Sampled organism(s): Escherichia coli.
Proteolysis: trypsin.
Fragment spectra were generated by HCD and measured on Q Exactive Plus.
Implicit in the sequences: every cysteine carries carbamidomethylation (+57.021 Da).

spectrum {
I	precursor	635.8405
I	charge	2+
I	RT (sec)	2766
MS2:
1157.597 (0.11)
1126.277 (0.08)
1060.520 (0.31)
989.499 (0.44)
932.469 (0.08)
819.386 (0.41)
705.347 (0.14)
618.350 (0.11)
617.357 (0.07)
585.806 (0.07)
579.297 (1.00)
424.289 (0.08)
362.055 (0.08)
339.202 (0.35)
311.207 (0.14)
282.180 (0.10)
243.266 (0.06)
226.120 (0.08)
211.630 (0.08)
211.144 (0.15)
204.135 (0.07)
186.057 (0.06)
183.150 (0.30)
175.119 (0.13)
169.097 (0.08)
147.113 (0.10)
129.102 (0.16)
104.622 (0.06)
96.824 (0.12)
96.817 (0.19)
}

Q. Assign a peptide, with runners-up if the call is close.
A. LPAGLNASQSQGK, confident, 99%

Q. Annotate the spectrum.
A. 129.102 = y1-H2O, 147.113 = y1, 169.097 = internal PA, 183.150 = a2, 204.135 = y2, 211.144 = b2, 226.120 = internal PAG, 282.180 = b3, 311.207 = a4, 339.202 = b4, 579.297 = y12 2+, 705.347 = y7, 819.386 = y8, 932.469 = y9, 989.499 = y10, 1060.520 = y11, 1157.597 = y12